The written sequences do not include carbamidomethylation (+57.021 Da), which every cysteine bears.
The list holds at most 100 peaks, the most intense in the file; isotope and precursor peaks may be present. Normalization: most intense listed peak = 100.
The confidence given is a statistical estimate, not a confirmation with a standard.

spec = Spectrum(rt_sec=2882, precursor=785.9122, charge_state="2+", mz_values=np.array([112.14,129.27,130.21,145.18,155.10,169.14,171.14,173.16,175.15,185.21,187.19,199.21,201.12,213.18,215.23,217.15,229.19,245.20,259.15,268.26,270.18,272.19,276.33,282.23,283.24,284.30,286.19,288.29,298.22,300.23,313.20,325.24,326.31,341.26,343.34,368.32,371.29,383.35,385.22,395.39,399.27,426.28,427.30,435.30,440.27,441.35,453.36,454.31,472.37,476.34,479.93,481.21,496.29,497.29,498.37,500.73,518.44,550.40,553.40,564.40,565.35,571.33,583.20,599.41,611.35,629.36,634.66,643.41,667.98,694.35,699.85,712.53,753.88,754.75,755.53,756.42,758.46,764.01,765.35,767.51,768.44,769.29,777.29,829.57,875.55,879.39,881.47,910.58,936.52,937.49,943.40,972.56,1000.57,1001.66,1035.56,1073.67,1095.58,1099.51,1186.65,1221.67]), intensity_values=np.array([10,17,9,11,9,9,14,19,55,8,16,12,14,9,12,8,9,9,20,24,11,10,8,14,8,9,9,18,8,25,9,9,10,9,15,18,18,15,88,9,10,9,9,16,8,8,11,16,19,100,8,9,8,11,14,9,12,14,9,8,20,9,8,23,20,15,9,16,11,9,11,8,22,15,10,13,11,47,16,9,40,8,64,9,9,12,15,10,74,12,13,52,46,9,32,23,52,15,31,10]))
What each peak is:
- 175.15: y1 +R
- 276.33: y2 +T
- 476.34: y4 +TV
- 875.55: y8
- 972.56: y9 +P
- 1073.67: y10 +T
- 1186.65: y11 +I
- 199.21: b1 +[+42.0106]-R
- 270.18: b2 +A
- 385.22: b3 +D
- 498.37: b4 +I
- 599.41: b5 +T
- 767.51: b7 +PA
- 881.47: b8 +N
- 1095.58: b10 +VD
- 259.15: y2-NH3
- 481.21: b4-NH3
- 171.14: a1
- 571.33: a5
- 777.29: prec-H2O^2
Interpretation: [+42.0106]-RADITPANVDTVTR
ID confidence: 90%
Alternative assignments: none
Error: -0.8 ppm | Explained intensity: 35% | Cleavages seen: 11 of 13 | Observed mass: 1569.810 Da | Residues the ladder does not order: V9-D10, T11-V12

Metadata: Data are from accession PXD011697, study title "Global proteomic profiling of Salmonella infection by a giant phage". Experimental condition: organism: Salmonella enterica serovar Typhimurium; material: cells; medium: M9CA medium with glucose. Digestion was done with trypsin. Spectra from Orbitrap Fusion Lumos. Fragment m/z values are accurate only to about 0.5.